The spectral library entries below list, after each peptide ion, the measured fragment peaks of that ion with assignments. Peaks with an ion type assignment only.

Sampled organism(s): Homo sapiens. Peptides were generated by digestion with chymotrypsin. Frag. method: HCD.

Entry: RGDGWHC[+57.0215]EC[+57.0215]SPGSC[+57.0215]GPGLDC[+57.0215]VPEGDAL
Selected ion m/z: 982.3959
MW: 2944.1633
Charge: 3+
Ion m/z;Relative intensity;assignment
199.108;376;PE-CO internal
203.140;1025;y2+
227.103;1111;PE internal
244.094;453;GDA internal
284.125;745;PEG internal
329.158;899;b3+
357.178;309;y4-H2O+
383.194;324;PGLD internal
399.153;4304;PEGD internal
470.190;2227;PEGDA internal
499.701;267;b8++
572.259;597;b5+
579.716;429;b9++
583.275;1259;y6-H2O+
601.285;10000;y6+
614.227;370;b10-H2O++
623.232;671;b10++
700.270;343;b12++
700.354;373;y7+
709.319;1061;b6+
734.780;313;b13-H2O++
743.786;392;b13++
814.796;380;b14-H2O++
823.802;518;b14++
841.353;358;a7+
852.312;1014;b15++
869.351;396;b7+
929.350;1431;b17++
985.892;1498;b18++
998.394;520;b8+
1043.406;2450;b19++
1114.917;414;b20-NH3++
1123.422;3931;b20++
1158.425;534;b9+
1163.950;584;b21-H2O++
1172.956;5786;b21++
1227.447;497;b10-H2O+
1242.572;304;y12+
1245.457;1449;b10+
1286.004;685;b23++
1299.592;340;y13+
1372.028;973;b25++
1399.533;262;b12+
1407.547;374;b26++
1486.564;352;b13+
1646.594;323;b14+
1703.617;388;b15+
Match confidence: confident, 99%

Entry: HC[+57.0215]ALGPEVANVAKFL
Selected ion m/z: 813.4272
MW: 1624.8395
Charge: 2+
Ion m/z;Relative intensity;assignment
200.140;4131;AK internal
279.171;1756;y2+
285.157;993;VAN internal
298.098;7269;b2+
351.124;1374;b3-H2O+
369.135;2776;b3+
407.266;3650;y3+
432.707;2539;b8++
454.225;958;a4+
468.225;2327;b9++
478.304;1796;y4+
482.219;3917;b4+
525.247;2084;b10++
539.241;2386;b5+
574.781;3876;b11++
738.876;1546;b14-H2O++
747.882;4983;b14++
762.452;1100;y7+
765.336;2416;b7+
804.423;1583;parent-H2O++
864.405;3089;b8+
935.443;3020;b9+
1049.485;5207;b10+
1087.616;1648;y10+
1120.559;1203;a11+
1144.638;3598;y11+
1148.554;7058;b11+
1202.567;1038;b12-NH3+
1219.591;10000;b12+
1257.723;1880;y12+
1328.759;3283;y13+
1488.789;1717;y14+
Match confidence: confident, 99%